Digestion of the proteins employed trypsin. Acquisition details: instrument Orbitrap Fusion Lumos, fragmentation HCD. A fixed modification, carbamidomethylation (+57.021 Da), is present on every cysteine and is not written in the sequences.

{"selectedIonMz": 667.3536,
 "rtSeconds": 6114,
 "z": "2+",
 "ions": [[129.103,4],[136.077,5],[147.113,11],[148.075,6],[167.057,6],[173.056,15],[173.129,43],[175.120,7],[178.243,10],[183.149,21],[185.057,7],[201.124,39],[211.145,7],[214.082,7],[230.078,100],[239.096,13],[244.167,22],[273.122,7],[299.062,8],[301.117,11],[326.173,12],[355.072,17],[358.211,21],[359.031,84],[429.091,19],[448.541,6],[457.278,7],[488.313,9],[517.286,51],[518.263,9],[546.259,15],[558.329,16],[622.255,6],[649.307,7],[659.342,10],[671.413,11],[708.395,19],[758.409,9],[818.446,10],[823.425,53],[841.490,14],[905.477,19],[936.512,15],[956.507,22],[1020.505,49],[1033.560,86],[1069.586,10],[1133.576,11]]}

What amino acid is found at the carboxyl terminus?
K, lysine.

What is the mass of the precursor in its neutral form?
Neutral mass: 1332.693 Da; formula: (m/z − 1.00728) × 2.

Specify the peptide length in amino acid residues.
A total of 12 residues.

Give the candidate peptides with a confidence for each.
1. SLIDSM[Oxidation]LTVNPK (99%)

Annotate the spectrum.
- 1020.505: y9
- 173.129: a2
- 201.124: b2
- 956.507: y9-CH4SO
- 244.167: y2
- 358.211: y3
- 905.477: y8
- 558.329: y5
- 671.413: y6
- 147.113: y1
- 1069.586: y10-CH4SO
- 818.446: y7
- 457.278: y4
- 129.103: y1-H2O
Probable co-eluting peptide: DGGAPIDGYIVEK (2+, m/z 667.34): b2 173.056, b3 230.078, b4 301.117, y4 488.313, y6 708.395, y7 823.425, y8 936.512, y9 1033.560